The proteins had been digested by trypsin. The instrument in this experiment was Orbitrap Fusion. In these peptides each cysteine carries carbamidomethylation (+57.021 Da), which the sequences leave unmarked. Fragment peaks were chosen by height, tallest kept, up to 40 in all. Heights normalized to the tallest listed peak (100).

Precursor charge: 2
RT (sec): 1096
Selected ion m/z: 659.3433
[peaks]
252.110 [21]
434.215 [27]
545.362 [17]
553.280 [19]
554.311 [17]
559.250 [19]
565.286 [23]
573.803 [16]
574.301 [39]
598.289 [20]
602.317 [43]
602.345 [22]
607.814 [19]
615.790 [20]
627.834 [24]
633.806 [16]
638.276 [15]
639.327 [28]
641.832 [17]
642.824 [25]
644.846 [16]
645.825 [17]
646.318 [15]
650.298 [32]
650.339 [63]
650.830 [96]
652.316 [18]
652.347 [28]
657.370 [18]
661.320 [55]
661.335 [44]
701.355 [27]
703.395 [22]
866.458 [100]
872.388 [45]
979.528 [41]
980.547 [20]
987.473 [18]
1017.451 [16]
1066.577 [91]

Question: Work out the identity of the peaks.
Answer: y6 = 602.345, y7 = 703.395, y8 = 866.458, y9 = 979.528, y10 = 1066.577, y11(2+) = 602.317, b2 = 252.110, b4-18 = 434.215, b8-18 = 872.388, precursor-18(2+) = 650.339, precursor-17(2+) = 650.830

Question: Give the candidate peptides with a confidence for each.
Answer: NHSLYTSSPLAK
Conf.: high